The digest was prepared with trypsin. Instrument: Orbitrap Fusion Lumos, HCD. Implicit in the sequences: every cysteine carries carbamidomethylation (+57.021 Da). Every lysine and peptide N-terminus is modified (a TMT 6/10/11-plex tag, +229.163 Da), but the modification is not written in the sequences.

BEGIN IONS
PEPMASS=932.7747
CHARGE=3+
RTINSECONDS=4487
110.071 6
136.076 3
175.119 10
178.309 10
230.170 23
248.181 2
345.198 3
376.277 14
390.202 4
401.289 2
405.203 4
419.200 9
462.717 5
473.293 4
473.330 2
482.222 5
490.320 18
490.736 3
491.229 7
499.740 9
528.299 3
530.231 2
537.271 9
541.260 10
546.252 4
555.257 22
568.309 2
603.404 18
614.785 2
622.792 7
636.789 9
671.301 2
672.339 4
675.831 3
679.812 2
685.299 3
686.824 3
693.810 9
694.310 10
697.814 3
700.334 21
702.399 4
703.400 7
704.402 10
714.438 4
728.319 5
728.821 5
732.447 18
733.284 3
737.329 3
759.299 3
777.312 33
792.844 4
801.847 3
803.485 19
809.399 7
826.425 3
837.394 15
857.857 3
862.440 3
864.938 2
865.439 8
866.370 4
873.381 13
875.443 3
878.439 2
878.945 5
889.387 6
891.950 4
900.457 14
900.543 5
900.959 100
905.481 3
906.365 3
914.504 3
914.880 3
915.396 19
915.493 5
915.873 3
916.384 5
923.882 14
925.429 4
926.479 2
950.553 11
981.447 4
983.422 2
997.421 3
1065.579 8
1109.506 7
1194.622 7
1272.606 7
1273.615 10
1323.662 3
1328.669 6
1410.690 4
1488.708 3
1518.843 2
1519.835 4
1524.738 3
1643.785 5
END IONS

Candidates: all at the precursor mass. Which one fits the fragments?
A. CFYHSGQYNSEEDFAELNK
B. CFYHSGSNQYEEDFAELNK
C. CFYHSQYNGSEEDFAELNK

Best fit: A

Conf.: firm, 99%
Matched peaks: y(1)+ +K at 376.277 | y(2)+ +N at 490.320 | y(3)+ +L at 603.404 | y(4)+ +E at 732.447 | y(5)+ +A at 803.485 | y(6)+ +F at 950.553 | y(7)+ +D at 1065.579 | y(8)+ +E at 1194.622 | y(9)+ +E at 1323.662 | y(10)+ +S at 1410.690 | y(11)+ +N at 1524.738 | b(1)+ +C at 390.202 | b(2)+ +F at 537.271 | b(3)+ +Y at 700.334 | b(4)+ +H at 837.394 | b(4)++ at 419.200 | b(5)++ +S at 462.717 | b(6)+ +G at 981.447 | b(6)++ at 491.229 | b(7)+ +Q at 1109.506 | b(7)++ at 555.257 | b(8)++ +Y at 636.789 | b(9)++ +N at 693.810 | b(10)++ +S at 737.329 | b(11)++ +E at 801.847 | b(12)++ +E at 866.370 | b(13)++ +D at 923.882 | b(14)++ +F at 997.421 | y(2)-NH3+ at 473.293 | y(4)-H2O+ at 714.438 | b(6)-H2O++ at 482.222 | b(7)-H2O++ at 546.252 | b(9)-NH3++ at 685.299 | b(10)-H2O++ at 728.319 | b(11)-H2O++ at 792.844 | b(12)-NH3++ at 857.857 | b(13)-H2O++ at 914.880 | a(3)+ at 672.339 | a(4)+ at 809.399 | immonium H at 110.071 | immonium Y at 136.076 | whole tag at 230.170 | b(9)++ isotope at 694.310 | b(10)-H2O++ isotope at 728.821